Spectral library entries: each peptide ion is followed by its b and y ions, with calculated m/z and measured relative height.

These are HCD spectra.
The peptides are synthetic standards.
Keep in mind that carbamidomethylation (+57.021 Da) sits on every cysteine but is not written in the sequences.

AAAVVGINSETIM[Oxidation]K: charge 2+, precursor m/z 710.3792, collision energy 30
#1 143.081 : 14 = b2
#2 147.113 : 4 = y1
#3 214.119 : 82 = b3
#4 294.148 : 12 = y2
#5 313.187 : 76 = b4
#6 407.232 : 5 = y3
#7 412.255 : 14 = b5
#8 469.277 : 9 = b6
#9 508.280 : 11 = y4
#10 554.289 : 6 = y10++
#11 582.361 : 2 = b7
#12 603.824 : 3 = y11++
#13 637.323 : 4 = y5
#14 724.355 : 10 = y6
#15 838.398 : 34 = y7
#16 951.482 : 16 = y8
#17 1008.503 : 100 = y9
#18 1107.571 : 74 = y10
#19 1206.640 : 7 = y11
#20 1277.677 : 1 = y12

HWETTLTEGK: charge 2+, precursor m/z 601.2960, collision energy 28
#1 147.113 : 15 = y1
#2 204.134 : 54 = y2
#3 324.146 : 76 = b2
#4 333.177 : 15 = y3
#5 434.225 : 22 = y4
#6 453.188 : 11 = b3
#7 532.767 : 6 = y9++
#8 547.309 : 6 = y5
#9 554.236 : 3 = b4
#10 648.356 : 9 = y6
#11 655.283 : 9 = b5
#12 749.404 : 25 = y7
#13 768.367 : 13 = b6
#14 869.415 : 10 = b7
#15 878.447 : 100 = y8
#16 998.458 : 16 = b8
#17 1055.479 : 7 = b9
#18 1064.526 : 94 = y9

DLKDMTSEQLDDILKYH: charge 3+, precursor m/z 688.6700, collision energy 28
#1 156.077 : 100 = y1
#2 229.118 : 29 = b2
#3 319.140 : 45 = y2
#4 337.205 : 14 = y5++
#5 357.213 : 10 = b3
#6 394.719 : 31 = y6++
#7 396.184 : 2 = b7++
#8 447.235 : 48 = y3
#9 452.232 : 29 = y7++
#10 460.705 : 19 = b8++
#11 472.240 : 21 = b4
#12 508.774 : 38 = y8++
#13 524.734 : 24 = b9++
#14 560.319 : 71 = y4
#15 572.803 : 21 = y9++
#16 581.276 : 10 = b10++
#17 603.281 : 24 = b5
#18 637.325 : 7 = y10++
#19 638.790 : 7 = b11++
#20 680.841 : 26 = y11++
#21 696.303 : 14 = b12++
#22 704.328 : 31 = b6
#23 731.365 : 29 = y12++
#24 752.845 : 5 = b13++
#25 788.430 : 40 = y6
#26 791.360 : 19 = b7
#27 796.885 : 29 = y13++
#28 854.398 : 95 = y14++
#29 903.457 : 98 = y7
#30 918.446 : 48 = y15++
#31 920.403 : 33 = b8
#32 954.967 : 17 = b16++
#33 1016.541 : 43 = y8
#34 1048.462 : 43 = b9
#35 1144.600 : 7 = y9
#36 1161.546 : 5 = b10
#37 1276.573 : 7 = b11
#38 1391.599 : 12 = b12
#39 1504.684 : 2 = b13

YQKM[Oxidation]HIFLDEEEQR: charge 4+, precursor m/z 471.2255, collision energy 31
#1 175.119 : 48 = y1
#2 292.129 : 32 = b2
#3 303.178 : 90 = y2
#4 352.663 : 4 = b5++
#5 409.205 : 16 = b6++
#6 432.220 : 100 = y3
#7 482.739 : 38 = b7++
#8 539.281 : 26 = b8++
#9 561.263 : 37 = y4
#10 596.795 : 58 = b9++
#11 658.318 : 4 = y10++
#12 661.316 : 16 = b10++
#13 690.305 : 7 = y5
#14 704.318 : 9 = b5
#15 725.837 : 5 = b11++
#16 805.332 : 2 = y6
#17 817.403 : 11 = b6
#18 964.471 : 3 = b7

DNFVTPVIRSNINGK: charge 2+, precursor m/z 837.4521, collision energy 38
#1 147.113 : 5 = y1
#2 204.134 : 8 = y2
#3 230.077 : 100 = b2
#4 318.177 : 7 = y3
#5 377.146 : 31 = b3
#6 431.261 : 1 = y4
#7 476.214 : 2 = b4
#8 549.325 : 5 = y10++
#9 577.262 : 2 = b5
#10 599.849 : 2 = y11++
#11 632.336 : 4 = y6
#12 788.437 : 4 = y7
#13 901.521 : 4 = y8
#14 1000.590 : 4 = y9
#15 1097.643 : 44 = y10
#16 1198.690 : 19 = y11
#17 1297.759 : 9 = y12